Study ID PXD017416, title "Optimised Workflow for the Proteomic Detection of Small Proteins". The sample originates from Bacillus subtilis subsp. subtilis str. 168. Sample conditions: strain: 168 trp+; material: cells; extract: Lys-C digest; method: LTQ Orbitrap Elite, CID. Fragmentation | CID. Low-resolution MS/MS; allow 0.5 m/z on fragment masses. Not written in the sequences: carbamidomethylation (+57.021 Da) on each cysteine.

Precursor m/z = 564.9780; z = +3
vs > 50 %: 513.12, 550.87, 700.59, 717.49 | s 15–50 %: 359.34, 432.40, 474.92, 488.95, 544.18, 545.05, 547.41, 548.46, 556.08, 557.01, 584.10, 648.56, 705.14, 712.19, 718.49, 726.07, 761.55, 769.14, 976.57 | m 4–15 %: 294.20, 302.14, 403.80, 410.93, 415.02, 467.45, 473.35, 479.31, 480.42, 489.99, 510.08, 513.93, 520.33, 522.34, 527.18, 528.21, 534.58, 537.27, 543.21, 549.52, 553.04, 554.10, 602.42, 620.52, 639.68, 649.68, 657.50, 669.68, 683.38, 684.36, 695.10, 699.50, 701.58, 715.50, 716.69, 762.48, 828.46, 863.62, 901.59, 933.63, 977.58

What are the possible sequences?
(carb)-LHARGPMGLPALTSTK - probable

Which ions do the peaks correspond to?
b2 at 294.20, y7(2+) at 359.34, b7(2+) at 403.80, b8(2+) at 432.40, y14(3+) at 467.45, b9(2+) at 488.95, y10(2+) at 510.08, y15(3+) at 513.12, b10(2+) at 537.27, y6-18 at 602.42, y6 or b12-18(2+) at 620.52, y7-18 at 699.50, y14(2+) at 700.59, y7 at 717.49, y7 13C at 718.49, y15(2+) at 769.14, b8 at 863.62, b9 at 976.57, b9 13C at 977.58